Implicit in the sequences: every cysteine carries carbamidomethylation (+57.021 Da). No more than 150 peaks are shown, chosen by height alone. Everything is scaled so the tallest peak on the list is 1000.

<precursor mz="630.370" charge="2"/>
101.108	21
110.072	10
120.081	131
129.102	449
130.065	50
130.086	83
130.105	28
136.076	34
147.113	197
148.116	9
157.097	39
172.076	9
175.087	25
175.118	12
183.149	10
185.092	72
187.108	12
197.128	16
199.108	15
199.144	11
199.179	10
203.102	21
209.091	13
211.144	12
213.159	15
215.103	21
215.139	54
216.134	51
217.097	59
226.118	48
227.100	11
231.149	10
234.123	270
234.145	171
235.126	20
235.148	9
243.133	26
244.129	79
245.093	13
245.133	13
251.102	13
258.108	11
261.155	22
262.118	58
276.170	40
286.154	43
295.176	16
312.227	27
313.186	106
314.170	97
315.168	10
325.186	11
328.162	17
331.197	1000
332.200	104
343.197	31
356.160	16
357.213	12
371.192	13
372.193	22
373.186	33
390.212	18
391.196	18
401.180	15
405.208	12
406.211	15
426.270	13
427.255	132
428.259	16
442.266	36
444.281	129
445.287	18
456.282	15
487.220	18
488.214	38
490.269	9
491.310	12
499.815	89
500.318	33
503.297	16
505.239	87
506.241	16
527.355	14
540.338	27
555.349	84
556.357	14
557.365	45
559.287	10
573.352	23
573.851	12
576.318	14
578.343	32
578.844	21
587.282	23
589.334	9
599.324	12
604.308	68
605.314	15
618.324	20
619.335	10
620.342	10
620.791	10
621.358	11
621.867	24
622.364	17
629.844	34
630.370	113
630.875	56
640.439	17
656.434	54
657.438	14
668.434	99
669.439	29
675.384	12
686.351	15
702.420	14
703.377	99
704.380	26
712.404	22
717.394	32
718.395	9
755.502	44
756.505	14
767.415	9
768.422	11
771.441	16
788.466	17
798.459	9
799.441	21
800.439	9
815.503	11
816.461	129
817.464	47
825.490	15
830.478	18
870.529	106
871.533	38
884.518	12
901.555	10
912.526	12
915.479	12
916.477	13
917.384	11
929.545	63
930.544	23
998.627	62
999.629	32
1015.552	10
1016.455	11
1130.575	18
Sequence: NFKDVVIIPSK
Confidence: 0.99
PTMs: none; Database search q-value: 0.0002; Residues the ladder does not order: none
Ion assignments: y(1) = 147.113, y(2) = 234.145, y(3) = 331.197, y(4) = 444.281, y(5) = 557.365, y(6) = 656.434, y(7) = 755.502, y(8) = 870.529, y(9) = 998.627, y(9)(2+) = 499.815, y(10)(2+) = 573.352, b(2) = 262.118, b(3) = 390.212, b(4) = 505.239, b(5) = 604.308, b(6) = 703.377, b(7) = 816.461, b(8) = 929.545, y(1)-H2O = 129.102, y(1)-NH3 = 130.086, y(2)-H2O = 216.134, y(3)-H2O = 313.186, y(3)-NH3 = 314.170, y(4)-H2O = 426.270, y(4)-NH3 = 427.255, y(5)-NH3 = 540.338, b(2)-NH3 = 245.093, b(3)-NH3 = 373.186, b(4)-NH3 = 488.214, b(5)-NH3 = 587.282, b(6)-NH3 = 686.351, b(7)-NH3 = 799.441, b(8)-NH3 = 912.526, a(2) = 234.123, a(6) = 675.384, a(7) = 788.466, a(8) = 901.555, precursor(2+) = 630.370, int(PS-CO) = 157.097, int(IP-CO) = 183.149, int(PS) = 185.092, int(DV-CO) = 187.108, int(VV) = 199.144, int(IP) = 211.144, int(VI) = 213.159, int(DV) = 215.103, int(KD) = 244.129, int(FK) = 276.170, int(VVI) = 312.227, int(KDV) = 343.197, int(FKD) = 391.196, int(KDVV) = 442.266, int(FKDV) = 490.269, Imm-K = 101.108, Imm-F = 120.081, y(1)-H2O M+1 = 130.105, y(1) M+1 = 148.116, a(2) M+1 = 235.126, y(2) M+1 = 235.148, int(KD) M+1 = 245.133, y(3) M+1 = 332.200, y(4)-NH3 M+1 = 428.259, y(4) M+1 = 445.287, y(9)(2+) M+1 = 500.318, b(4) M+1 = 506.241, y(10)(2+) M+1 = 573.851, b(5) M+1 = 605.314, precursor(2+) M+1 = 630.875, y(6) M+1 = 657.438, b(6) M+1 = 704.380, y(7) M+1 = 756.505, b(7)-NH3 M+1 = 800.439, b(7) M+1 = 817.464, y(8) M+1 = 871.533, b(8) M+1 = 930.544, y(9) M+1 = 999.629

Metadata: Derived from Segatella baroniae B14. The digestion used trypsin. The instrument was Q Exactive HF, and the fragmentation method was HCD.